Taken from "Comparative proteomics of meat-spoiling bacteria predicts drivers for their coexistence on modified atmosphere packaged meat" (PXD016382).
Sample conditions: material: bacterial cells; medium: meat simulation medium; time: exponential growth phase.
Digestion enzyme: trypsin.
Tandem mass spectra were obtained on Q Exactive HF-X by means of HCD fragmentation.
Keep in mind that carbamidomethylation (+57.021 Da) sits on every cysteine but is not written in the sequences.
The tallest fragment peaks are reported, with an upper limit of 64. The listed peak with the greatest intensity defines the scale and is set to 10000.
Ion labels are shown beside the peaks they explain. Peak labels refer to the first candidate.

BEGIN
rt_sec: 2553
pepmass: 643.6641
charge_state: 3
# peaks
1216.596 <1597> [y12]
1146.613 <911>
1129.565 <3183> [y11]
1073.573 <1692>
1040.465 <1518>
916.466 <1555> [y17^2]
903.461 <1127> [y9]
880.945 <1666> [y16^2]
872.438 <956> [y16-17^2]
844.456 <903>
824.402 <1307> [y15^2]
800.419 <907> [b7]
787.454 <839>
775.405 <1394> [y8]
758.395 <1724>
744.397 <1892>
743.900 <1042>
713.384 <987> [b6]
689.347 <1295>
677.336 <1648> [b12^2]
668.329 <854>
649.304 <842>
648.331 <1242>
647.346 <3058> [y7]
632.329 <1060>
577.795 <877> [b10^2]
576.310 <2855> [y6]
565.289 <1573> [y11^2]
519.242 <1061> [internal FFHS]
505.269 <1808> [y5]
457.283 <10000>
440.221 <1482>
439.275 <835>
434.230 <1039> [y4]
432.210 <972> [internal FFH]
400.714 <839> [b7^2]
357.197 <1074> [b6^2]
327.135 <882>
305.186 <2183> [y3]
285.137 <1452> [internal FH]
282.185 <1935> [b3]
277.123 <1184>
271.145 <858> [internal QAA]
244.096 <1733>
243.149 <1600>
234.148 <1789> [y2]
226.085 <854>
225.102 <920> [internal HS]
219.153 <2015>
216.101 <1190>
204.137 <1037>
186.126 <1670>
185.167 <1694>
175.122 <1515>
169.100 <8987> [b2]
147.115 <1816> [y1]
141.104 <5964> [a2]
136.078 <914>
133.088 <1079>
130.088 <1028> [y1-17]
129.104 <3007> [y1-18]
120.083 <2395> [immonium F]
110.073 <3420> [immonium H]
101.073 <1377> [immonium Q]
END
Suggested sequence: PAIFFHSPEQQAAAEASK (firm)
PTMs: none; Molecular formula: C87H129N23O27; Calculated mass: 1927.9428 Da; Mass error: +14.3 ppm; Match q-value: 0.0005; Stretches of unproven order: F4-H6, P8-E9